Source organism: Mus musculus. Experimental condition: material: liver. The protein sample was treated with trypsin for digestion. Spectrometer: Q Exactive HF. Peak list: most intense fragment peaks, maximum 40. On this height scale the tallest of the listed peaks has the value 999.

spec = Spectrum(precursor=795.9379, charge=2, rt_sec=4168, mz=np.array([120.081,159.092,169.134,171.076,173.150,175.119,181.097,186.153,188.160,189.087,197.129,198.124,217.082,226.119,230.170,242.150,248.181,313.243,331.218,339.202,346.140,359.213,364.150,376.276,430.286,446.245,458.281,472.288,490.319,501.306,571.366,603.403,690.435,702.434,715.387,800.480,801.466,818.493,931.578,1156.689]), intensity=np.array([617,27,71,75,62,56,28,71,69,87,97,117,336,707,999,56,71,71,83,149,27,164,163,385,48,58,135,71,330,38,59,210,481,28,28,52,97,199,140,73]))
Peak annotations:
376.276 y1
490.319 y2
603.403 y3
690.435 y4
818.493 y5
931.578 y6
1156.689 y8
217.082 b2
364.150 b3
800.480 y5-H2O
801.466 y5-NH3
346.140 b3-H2O
189.087 a2
198.124 int(PQ-CO)
226.119 int(PQ)
242.150 int(QL)
339.202 int(PQL)
120.081 immonium F
230.170 tag ion
Putative peptide: TDFAPQLQSLNK[+229.1629] - almost certain
PTMs: a TMT 6/10/11-plex tag on K12; Chemical formula: C68[13C]4H116N17[15N]O22; Calculated mass: 1589.8616 Da; Share of listed intensity explained: 79%; Backbone bonds with an ion: 9 of 11; Precursor neutral mass: 1589.861 Da; Stretches of unproven order: T1-D2, P5-Q6